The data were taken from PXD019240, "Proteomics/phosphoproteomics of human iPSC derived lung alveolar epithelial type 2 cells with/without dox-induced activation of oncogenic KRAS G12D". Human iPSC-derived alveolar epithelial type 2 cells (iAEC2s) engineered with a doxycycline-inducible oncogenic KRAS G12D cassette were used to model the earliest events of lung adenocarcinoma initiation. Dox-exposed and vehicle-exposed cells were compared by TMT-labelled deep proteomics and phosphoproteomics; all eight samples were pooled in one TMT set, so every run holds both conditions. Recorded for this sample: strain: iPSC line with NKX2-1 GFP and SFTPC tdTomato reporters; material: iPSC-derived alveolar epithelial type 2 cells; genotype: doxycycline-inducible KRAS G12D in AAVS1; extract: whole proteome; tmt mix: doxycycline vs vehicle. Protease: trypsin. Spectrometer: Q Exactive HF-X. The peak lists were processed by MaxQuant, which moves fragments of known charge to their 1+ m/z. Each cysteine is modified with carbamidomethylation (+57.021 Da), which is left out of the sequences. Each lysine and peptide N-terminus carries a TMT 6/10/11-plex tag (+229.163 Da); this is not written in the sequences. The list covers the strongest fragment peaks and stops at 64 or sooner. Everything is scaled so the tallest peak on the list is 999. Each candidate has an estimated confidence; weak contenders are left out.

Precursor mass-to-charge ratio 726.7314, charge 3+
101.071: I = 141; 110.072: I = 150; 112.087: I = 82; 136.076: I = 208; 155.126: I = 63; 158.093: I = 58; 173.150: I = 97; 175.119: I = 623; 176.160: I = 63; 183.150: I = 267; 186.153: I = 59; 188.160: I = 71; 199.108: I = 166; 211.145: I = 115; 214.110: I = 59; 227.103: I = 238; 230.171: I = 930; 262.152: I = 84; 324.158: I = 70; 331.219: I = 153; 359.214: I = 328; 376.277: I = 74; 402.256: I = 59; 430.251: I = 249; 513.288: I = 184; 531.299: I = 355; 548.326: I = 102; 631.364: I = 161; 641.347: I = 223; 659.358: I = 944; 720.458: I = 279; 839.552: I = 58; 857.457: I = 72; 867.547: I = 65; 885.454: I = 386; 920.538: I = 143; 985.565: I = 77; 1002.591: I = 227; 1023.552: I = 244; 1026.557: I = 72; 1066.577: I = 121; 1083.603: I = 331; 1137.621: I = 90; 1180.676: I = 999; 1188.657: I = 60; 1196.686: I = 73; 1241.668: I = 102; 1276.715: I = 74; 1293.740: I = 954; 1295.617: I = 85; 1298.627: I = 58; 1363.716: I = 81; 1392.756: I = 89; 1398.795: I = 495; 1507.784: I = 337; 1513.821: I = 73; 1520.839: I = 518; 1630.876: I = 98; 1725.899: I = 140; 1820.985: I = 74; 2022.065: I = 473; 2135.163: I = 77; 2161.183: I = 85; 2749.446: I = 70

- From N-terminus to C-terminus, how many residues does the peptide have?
  A total of 15 residues.

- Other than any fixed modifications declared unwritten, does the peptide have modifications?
  No, there is none to report.

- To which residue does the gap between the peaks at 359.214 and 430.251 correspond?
  The gap amounts to 71.037; the matching residue is alanine (A) at residue mass 71.037.

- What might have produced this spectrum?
  EATQPEPIYAESTKR (secure)

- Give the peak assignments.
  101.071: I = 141 immonium Q; 110.072: I = 150 none; 112.087: I = 82 immonium R-NH3; 136.076: I = 208 immonium Y; 155.126: I = 63 none; 158.093: I = 58 y1-NH3; 173.150: I = 97 none; 175.119: I = 623 y1; 176.160: I = 63 none; 183.150: I = 267 internal PI-CO; 186.153: I = 59 none; 188.160: I = 71 none; 199.108: I = 166 internal PE-CO; 211.145: I = 115 internal PI; 214.110: I = 59 none; 227.103: I = 238 internal PE; 230.171: I = 930 intact tag; 262.152: I = 84 none; 324.158: I = 70 internal PEP; 331.219: I = 153 a1; 359.214: I = 328 b1; 376.277: I = 74 none; 402.256: I = 59 a2; 430.251: I = 249 b2; 513.288: I = 184 b3-H2O; 531.299: I = 355 b3; 548.326: I = 102 none; 631.364: I = 161 a4; 641.347: I = 223 b4-H2O; 659.358: I = 944 b4; 720.458: I = 279 y4; 839.552: I = 58 none; 857.457: I = 72 a6; 867.547: I = 65 none; 885.454: I = 386 b6; 920.538: I = 143 y6; 985.565: I = 77 none; 1002.591: I = 227 none; 1023.552: I = 244 none; 1026.557: I = 72 none; 1066.577: I = 121 y7-NH3; 1083.603: I = 331 y7; 1137.621: I = 90 none; 1180.676: I = 999 none; 1188.657: I = 60 none; 1196.686: I = 73 y8; 1241.668: I = 102 none; 1276.715: I = 74 y9-NH3; 1293.740: I = 954 y9; 1295.617: I = 85 none; 1298.627: I = 58 none; 1363.716: I = 81 none; 1392.756: I = 89 none; 1398.795: I = 495 none; 1507.784: I = 337 none; 1513.821: I = 73 none; 1520.839: I = 518 none; 1630.876: I = 98 y12-NH3; 1725.899: I = 140 none; 1820.985: I = 74 none; 2022.065: I = 473 none; 2135.163: I = 77 none; 2161.183: I = 85 none; 2749.446: I = 70 none